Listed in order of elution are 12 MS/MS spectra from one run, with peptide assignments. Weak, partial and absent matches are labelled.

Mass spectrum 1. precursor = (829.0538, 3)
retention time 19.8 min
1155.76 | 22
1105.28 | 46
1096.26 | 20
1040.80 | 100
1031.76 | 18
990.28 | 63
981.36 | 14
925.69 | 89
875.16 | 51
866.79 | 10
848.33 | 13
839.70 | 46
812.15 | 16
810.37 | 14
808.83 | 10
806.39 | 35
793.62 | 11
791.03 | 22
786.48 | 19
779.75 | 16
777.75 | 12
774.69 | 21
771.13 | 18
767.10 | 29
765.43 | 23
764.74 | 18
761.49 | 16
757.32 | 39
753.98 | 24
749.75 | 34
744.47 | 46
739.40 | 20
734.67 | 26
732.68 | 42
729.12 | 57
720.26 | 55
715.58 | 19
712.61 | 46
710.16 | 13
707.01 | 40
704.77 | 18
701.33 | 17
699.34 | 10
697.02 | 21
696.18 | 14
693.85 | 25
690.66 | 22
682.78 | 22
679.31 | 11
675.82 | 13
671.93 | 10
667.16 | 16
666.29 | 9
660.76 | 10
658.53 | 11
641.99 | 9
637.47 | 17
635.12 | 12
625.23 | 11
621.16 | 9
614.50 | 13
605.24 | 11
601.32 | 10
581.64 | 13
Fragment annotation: 744.47 [y6]; 839.70 [y15++]; 875.16 [y16++]; 925.69 [y17++]; 990.28 [y18++]; 1040.80 [y19++]; 635.12 [b6]; 1105.28 [y20++ or b21++]; 1155.76 [y21++ or b22++]
What it could be:
- SSTETETAATEQSSKSDSQRPTR at M+1 (confidence 90%)
Elemental formula: C96H162N32O45
Monoisotopic mass: 2483.1372 Da
Cleavages seen: 6 of 22
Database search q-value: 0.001
Observed mass: 2484.140 Da (M+1 peak)
Order taken from the database: S1-E4, A9-D17, S18-R23

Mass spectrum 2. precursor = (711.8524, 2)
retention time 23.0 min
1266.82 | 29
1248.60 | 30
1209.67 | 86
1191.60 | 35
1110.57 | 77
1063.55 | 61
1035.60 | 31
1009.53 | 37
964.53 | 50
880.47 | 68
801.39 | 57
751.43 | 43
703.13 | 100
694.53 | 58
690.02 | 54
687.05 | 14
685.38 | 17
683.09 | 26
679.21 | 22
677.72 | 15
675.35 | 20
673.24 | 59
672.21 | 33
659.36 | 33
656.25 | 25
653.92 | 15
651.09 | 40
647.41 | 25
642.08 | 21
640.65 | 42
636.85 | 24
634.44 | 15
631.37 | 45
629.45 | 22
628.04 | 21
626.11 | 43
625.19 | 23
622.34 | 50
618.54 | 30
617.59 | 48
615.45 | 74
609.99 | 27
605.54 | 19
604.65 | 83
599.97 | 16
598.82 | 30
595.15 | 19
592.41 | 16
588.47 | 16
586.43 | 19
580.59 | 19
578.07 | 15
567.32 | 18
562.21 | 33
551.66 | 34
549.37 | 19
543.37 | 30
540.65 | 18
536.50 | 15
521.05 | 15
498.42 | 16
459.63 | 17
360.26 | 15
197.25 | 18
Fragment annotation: 360.26 [y3]; 622.34 [y5]; 751.43 [y6]; 880.47 [y7]; 1009.53 [y8]; 1110.57 [y9]; 1209.67 [y10]; 543.37 [b5]; 801.39 [b7]; 964.53 [b8]; 1063.55 [b9]; 1191.60 [b10]; 1248.60 [b11]; 197.25 [b2-NH3]; 703.13 [precursor-H2O++]
What it could be:
- GRVTEEEYVQGR (confidence 99%)
Elemental formula: C59H95N19O22
Monoisotopic mass: 1421.6899 Da
Error: +0.2 ppm
Cleavages seen: 10 of 11
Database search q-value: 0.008
Observed mass: 1421.690 Da
Order taken from the database: G1-R2

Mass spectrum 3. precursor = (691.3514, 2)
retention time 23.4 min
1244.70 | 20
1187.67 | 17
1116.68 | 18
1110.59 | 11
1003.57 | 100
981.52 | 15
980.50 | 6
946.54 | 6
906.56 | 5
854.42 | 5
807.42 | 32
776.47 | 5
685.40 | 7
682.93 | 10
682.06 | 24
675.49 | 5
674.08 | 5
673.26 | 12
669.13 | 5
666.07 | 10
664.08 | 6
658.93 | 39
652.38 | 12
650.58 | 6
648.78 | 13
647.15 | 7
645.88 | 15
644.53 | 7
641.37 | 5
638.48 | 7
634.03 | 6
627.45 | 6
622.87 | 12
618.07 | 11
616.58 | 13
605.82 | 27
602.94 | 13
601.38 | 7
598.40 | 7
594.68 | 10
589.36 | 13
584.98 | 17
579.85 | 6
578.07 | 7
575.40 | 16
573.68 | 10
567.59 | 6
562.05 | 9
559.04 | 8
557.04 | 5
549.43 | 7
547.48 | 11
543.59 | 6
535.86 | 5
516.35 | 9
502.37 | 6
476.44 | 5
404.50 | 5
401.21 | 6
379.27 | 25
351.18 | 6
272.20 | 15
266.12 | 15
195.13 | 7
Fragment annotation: 272.20 [y2]; 401.21 [y3]; 516.35 [y4]; 807.42 [y6]; 906.56 [y7]; 1003.57 [y8]; 502.37 [y8++]; 1116.68 [y9]; 559.04 [y9++]; 1187.67 [y10]; 594.68 [y10++]; 1244.70 [y11]; 622.87 [y11++]; 195.13 [b2]; 266.12 [b3]; 379.27 [b4]; 476.44 [b5]; 575.40 [b6]; 981.52 [b9]; 1110.59 [b10]; 351.18 [a4]; 644.53 [a7]
What it could be:
- HGALPVPH[Carbamidomethyl]DEPR (confidence 60%)
- HGALPVPHD[Carbamidomethyl]EPR (confidence 10%)
- other (confidence 30%)
Localization is not certain.
Observed mass: 1380.688 Da

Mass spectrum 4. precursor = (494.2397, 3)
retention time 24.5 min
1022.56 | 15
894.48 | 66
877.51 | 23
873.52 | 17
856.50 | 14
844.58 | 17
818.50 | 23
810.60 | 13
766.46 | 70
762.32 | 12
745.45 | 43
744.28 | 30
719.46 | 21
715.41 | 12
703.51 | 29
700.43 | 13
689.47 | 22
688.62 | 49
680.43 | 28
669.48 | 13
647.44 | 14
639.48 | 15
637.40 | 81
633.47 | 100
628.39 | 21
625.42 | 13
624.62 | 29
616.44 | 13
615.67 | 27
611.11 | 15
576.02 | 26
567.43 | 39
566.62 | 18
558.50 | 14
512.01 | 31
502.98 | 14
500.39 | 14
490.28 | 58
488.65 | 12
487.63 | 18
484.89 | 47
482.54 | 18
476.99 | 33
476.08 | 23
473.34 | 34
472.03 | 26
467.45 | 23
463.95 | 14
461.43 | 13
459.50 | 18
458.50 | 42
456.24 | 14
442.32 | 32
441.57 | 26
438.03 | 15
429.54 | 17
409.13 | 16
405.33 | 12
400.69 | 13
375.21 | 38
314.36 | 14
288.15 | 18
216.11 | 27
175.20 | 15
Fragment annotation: 175.20 [y1]; 288.15 [y2]; 375.21 [y3]; 490.28 [y4]; 637.40 [y5]; 766.46 [y6]; 894.48 [y7]; 1022.56 [y8]; 512.01 [y8++]; 576.02 [y9++]; 633.47 [y10++]; 216.11 [b2]; 715.41 [b6]
What it could be:
- SQN[Deamidated]QKQEFDSIR (confidence 70%)
- SQNQ[Deamidated]KQEFDSIR (confidence 25%)
Localization is not certain.
Observed mass: 1479.697 Da

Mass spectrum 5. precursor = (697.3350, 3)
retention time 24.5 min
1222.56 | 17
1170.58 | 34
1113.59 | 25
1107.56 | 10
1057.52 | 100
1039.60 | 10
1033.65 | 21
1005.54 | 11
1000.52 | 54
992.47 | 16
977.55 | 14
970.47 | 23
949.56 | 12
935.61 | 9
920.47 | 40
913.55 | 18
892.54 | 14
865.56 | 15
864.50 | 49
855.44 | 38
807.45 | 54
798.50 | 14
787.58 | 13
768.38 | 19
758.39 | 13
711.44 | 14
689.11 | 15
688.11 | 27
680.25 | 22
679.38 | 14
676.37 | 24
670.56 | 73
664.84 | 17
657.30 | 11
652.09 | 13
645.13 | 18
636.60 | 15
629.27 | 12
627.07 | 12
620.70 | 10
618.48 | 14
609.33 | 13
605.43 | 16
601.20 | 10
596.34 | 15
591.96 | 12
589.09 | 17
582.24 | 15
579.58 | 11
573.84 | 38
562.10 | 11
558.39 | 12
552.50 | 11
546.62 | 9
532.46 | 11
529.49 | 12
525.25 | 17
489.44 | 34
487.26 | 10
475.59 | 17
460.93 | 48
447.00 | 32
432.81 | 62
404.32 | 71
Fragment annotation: none made
What it could be: no reliable match
Observed mass: 2088.983 Da

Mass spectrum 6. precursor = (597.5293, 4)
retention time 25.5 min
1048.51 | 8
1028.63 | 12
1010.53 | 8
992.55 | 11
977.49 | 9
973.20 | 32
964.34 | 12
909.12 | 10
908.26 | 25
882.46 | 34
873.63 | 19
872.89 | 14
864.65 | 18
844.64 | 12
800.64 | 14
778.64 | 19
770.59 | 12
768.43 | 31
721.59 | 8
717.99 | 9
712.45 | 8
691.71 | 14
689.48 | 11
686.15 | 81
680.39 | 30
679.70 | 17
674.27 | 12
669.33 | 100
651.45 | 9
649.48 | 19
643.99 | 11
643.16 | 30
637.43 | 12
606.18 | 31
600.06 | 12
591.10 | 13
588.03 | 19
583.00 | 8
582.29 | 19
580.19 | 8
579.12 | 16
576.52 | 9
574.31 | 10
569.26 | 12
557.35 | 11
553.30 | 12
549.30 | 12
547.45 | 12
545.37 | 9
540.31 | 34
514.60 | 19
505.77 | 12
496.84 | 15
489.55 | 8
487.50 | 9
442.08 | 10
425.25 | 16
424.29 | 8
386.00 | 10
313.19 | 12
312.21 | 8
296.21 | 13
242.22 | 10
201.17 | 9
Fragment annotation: 312.21 [y2]; 425.25 [y3]; 540.31 [y4]; 669.33 [y5]; 768.43 [y6]; 882.46 [y7]; 1010.53 [y8]; 505.77 [y8++]; 549.30 [y9++]; 600.06 [y10++]; 721.59 [y12++]; 844.64 [y14++]; 872.89 [y15++]; 606.18 [y16+++]; 973.20 [y17++]; 201.17 [b2]; 992.55 [y8-H2O]; 296.21 [b3-H2O]; 553.30 [b5-H2O]
What it could be:
- EALQEAGMDKDTSQNVEDIHR at M+1 (confidence 99%)
Elemental formula: C96H156N30O39S
Monoisotopic mass: 2385.0867 Da
Cleavages seen: 15 of 20
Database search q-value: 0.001
Observed mass: 2386.088 Da (M+1 peak)
Order taken from the database: E1-A2, L3-Q4, M8-D9, K10-D11, H20-R21

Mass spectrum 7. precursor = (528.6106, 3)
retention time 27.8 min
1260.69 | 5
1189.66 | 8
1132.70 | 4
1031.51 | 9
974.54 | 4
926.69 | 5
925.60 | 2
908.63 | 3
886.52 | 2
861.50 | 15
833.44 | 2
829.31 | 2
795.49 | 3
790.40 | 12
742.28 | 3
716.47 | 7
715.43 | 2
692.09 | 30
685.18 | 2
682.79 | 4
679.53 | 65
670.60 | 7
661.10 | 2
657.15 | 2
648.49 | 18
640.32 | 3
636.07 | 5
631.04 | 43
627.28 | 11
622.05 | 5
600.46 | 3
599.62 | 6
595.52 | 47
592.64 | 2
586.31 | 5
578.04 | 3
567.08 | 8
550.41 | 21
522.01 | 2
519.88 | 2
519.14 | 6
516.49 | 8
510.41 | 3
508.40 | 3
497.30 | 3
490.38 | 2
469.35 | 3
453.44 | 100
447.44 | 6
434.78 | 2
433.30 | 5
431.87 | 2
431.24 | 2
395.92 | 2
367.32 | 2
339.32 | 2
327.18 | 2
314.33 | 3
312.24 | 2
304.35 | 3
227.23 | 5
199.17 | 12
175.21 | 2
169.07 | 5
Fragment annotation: 175.21 [y1]; 304.35 [y2]; 433.30 [y3]; 627.28 [y4]; 314.33 [y4++]; 790.40 [y5]; 395.92 [y5++]; 861.50 [y6]; 431.24 [y6++]; 974.54 [y7]; 1031.51 [y8]; 516.49 [y8++]; 1132.70 [y9]; 567.08 [y9++]; 1189.66 [y10]; 595.52 [y10++]; 1260.69 [y11]; 631.04 [y11++]; 679.53 [y12++]; 453.44 [y12+++]; 227.23 [b2]; 199.17 [a2]; 367.32 [a4]
What it could be:
- LIPAGTGLAYH[Carbamidomethyl]EER (confidence 50%)
- LIPAGTGLAYHE[Carbamidomethyl]ER (confidence 20%)
- LIPAGTGLAYHEE[Carbamidomethyl]R (confidence 5%)
- other (confidence 25%)
Localization is not certain.
Observed mass: 1582.810 Da

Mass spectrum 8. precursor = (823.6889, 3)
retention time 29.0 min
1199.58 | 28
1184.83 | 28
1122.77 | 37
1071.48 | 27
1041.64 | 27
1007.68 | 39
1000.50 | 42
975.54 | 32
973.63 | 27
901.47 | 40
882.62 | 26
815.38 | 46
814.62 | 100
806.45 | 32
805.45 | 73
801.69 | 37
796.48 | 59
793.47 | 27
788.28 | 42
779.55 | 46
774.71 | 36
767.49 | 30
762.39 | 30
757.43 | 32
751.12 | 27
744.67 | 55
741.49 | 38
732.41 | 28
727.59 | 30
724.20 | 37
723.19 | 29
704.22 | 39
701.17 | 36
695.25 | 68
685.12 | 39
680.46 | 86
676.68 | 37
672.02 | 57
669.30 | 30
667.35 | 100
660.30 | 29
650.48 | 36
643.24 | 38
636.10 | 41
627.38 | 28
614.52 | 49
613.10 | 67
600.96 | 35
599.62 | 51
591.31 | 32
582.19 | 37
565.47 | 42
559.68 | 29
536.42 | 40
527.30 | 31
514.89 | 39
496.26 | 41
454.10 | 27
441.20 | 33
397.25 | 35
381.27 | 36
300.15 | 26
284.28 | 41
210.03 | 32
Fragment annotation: 284.28 [y3]; 496.26 [y5]; 680.46 [y7]; 882.62 [y9]; 300.15 [b3]; 814.62 [b9]; 1000.50 [b11]; 1071.48 [b12]; 600.96 [b13++]; 672.02 [b15++]; 751.12 [b17++]; 627.38 [b14-H2O++]
What it could be:
- EAVAN[Deamidated]GEAAADAEAASASSDPSPDPAP (confidence 80%)
- other (confidence 20%)
Observed mass: 2468.045 Da

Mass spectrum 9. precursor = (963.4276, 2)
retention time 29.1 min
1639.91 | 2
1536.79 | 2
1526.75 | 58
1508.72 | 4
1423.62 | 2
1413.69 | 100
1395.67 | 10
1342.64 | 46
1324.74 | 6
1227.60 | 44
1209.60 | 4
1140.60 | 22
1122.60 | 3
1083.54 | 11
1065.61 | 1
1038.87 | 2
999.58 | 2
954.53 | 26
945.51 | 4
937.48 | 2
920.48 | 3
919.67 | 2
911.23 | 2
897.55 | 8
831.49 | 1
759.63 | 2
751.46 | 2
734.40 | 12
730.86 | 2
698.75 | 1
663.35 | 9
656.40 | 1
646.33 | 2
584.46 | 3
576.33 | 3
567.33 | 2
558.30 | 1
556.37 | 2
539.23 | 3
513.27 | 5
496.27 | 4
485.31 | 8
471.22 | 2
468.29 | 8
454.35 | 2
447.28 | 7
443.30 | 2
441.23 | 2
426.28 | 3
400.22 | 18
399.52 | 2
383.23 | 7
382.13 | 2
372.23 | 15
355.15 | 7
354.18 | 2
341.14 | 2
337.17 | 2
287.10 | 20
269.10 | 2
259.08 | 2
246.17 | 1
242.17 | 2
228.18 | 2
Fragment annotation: 447.28 [y4]; 576.33 [y5]; 663.35 [y6]; 734.40 [y7]; 897.55 [y8]; 1083.54 [y10]; 1140.60 [y11]; 1227.60 [y12]; 1342.64 [y13]; 1413.69 [y14]; 1526.75 [y15]; 1639.91 [y16]; 287.10 [b3]; 400.22 [b4]; 513.27 [b5]; 584.46 [b6]; 228.18 [y2-H2O]; 1122.60 [y11-H2O]; 1209.60 [y12-H2O]; 1324.74 [y13-H2O]; 1395.67 [y14-H2O]; 1508.72 [y15-H2O]; 383.23 [b4-NH3]; 496.27 [b5-NH3]; 567.33 [b6-NH3]; 372.23 [a4]; 485.31 [a5]; 556.37 [a6]
What it could be:
- N[Deamidated]GNIIADSGEGYASESNAR (confidence 70%)
- NGN[Deamidated]IIADSGEGYASESNAR (confidence 25%)
Localization is not certain.
Observed mass: 1924.841 Da

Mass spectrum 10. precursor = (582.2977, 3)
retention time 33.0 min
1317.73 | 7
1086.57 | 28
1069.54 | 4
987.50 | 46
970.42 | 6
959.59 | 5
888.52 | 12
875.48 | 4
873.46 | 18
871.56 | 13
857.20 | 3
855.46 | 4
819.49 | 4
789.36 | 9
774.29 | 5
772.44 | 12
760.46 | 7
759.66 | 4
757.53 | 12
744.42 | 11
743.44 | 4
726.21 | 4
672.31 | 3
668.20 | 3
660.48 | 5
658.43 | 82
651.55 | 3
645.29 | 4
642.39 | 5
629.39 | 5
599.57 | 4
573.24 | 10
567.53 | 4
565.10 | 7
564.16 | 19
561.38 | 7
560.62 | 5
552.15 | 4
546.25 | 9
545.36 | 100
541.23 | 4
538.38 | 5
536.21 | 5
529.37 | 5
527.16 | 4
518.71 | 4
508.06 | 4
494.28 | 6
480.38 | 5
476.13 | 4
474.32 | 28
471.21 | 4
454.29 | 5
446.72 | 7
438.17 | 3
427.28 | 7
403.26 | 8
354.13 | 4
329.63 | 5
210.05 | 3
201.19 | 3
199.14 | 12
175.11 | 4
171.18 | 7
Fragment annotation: 175.11 [y1]; 403.26 [y3]; 474.32 [y4]; 545.36 [y5]; 658.43 [y6]; 757.53 [y7]; 871.56 [y8]; 1317.73 [y12]; 199.14 [b2]; 427.28 [b4]; 629.39 [b6]; 744.42 [b7]; 873.46 [b8]; 987.50 [b9]; 494.28 [b9++]; 1086.57 [b10]; 855.46 [b8-H2O]; 970.42 [b9-NH3]; 1069.54 [b10-NH3]; 171.18 [a2]; 546.25 [y5 13C]
What it could be:
- VVVESDDENVIAAVER at M+1 (confidence 99%)
Elemental formula: C73H122N20O29
Monoisotopic mass: 1742.8687 Da
Cleavages seen: 11 of 15
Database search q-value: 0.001
Observed mass: 1743.871 Da (M+1 peak)
Order taken from the database: V3-E4, S5-D6, V14-E15

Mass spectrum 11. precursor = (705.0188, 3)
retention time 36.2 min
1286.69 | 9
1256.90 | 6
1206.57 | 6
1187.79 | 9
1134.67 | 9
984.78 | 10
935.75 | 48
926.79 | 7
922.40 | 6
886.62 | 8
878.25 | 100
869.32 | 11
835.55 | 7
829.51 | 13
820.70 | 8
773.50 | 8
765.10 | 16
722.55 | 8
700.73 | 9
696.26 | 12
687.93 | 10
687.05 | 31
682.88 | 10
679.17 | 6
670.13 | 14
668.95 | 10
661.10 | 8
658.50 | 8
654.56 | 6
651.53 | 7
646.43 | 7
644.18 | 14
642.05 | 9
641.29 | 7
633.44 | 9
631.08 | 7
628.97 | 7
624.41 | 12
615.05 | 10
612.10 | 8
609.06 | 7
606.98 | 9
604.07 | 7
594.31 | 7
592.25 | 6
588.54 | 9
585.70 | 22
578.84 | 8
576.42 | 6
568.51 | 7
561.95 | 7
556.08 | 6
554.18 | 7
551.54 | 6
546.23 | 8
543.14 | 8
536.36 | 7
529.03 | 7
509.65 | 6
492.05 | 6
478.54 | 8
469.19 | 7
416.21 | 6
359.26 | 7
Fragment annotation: 588.54 [y5]; 773.50 [y7]; 886.62 [y8]; 1187.79 [y10]; 1286.69 [y11]; 644.18 [y11++]; 700.73 [y12++]; 765.10 [y13++]; 829.51 [y14++]; 878.25 [y15++]; 624.41 [y16+++]; 359.26 [b4]; 869.32 [y15-H2O++]; 935.75 [y16++ or b17++]
What it could be:
- SGVDPEEIVDE[Carbamidomethyl]LQGTRSPK (confidence 50%)
- SGVDPEEIVD[Carbamidomethyl]ELQGTRSPK (confidence 35%)
Localization is not certain.
Observed mass: 2112.035 Da

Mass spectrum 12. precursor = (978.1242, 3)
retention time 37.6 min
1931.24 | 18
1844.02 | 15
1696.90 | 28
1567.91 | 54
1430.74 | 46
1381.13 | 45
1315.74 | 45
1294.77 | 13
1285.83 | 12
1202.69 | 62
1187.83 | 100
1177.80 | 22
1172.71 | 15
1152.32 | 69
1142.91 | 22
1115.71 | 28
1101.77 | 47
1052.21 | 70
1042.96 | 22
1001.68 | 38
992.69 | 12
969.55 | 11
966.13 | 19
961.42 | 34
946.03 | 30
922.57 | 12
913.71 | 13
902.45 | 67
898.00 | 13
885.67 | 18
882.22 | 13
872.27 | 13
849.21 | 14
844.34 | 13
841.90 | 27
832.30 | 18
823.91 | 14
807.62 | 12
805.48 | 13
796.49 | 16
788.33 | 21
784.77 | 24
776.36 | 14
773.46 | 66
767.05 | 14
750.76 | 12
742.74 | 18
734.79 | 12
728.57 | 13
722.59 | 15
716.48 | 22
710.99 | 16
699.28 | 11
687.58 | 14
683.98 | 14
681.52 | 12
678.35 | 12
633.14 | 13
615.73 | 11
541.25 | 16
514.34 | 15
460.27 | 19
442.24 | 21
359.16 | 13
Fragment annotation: 716.48 [y7]; 773.46 [y8]; 902.45 [y9]; 1115.71 [y11]; 1202.69 [y12]; 1315.74 [y13]; 1430.74 [y14]; 1567.91 [y15]; 784.77 [y15++]; 1696.90 [y16]; 849.21 [y16++]; 1844.02 [y17]; 922.57 [y17++]; 615.73 [y17+++]; 966.13 [y18++]; 1052.21 [y20++]; 1101.77 [y21++]; 734.79 [y21+++]; 1152.32 [y22++]; 1187.83 [y23++]; 1294.77 [y25++]; 1381.13 [y27++]; 460.27 [b5]; 913.71 [y17-H2O++]; 992.69 [y19-H2O++]; 1285.83 [y25-H2O++]; 442.24 [b5-H2O]; 541.25 [b6-H2O]; 1001.68 [y10 or y19++]
What it could be:
- TAGDDVATVTASFEHDLSNVEGPAGTTNR (confidence 99%)
Elemental formula: C121H190N36O49
Monoisotopic mass: 2931.3482 Da
Error: +0.9 ppm
Cleavages seen: 18 of 28
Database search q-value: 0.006
Observed mass: 2931.351 Da
Order taken from the database: T1-A2, G3-D4, T10-A11, N19-V20, P23-R29

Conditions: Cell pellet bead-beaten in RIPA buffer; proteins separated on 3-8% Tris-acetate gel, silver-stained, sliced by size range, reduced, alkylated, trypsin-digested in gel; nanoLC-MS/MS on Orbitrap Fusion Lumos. Sample conditions: run type: fraction series; organism: Candidatus Nanohaloarchaeum antarcticus with Halorubrum lacusprofundi (enrichment co-culture); material: cells (whole cell protein extract); extract: SDS-PAGE gel slice, in-gel trypsin digest; fraction: gel slice 175-315 kDa. Protease for the digest: trypsin. Instrument used: Orbitrap Fusion Lumos. MS2 resolution: low (0.5 m/z tolerance).